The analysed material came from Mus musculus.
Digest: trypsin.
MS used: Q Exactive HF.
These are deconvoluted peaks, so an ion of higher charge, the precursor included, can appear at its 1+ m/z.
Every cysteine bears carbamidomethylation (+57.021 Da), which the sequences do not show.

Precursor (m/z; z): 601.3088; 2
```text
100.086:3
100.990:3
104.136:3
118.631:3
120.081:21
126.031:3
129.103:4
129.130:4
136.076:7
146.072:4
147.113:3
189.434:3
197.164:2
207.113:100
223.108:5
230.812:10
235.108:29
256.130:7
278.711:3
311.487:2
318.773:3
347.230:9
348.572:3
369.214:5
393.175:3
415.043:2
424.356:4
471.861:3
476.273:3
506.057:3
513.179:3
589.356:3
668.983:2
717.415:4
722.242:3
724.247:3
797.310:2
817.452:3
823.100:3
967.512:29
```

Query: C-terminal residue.
That is lysine (K).

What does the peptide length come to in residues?
10 residues.

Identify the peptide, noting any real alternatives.
1. SFSYQLESLK | 0.99

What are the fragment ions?
120.08 -> imm F | 129.10 -> y1-H2O | 136.08 -> imm Y | 147.11 -> y1 | 207.11 -> a2 | 235.11 -> b2 | 347.23 -> y3 | 476.27 -> y4 | 589.36 -> y5 | 717.42 -> y6 | 967.51 -> y8

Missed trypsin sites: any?
Missed sites: 0.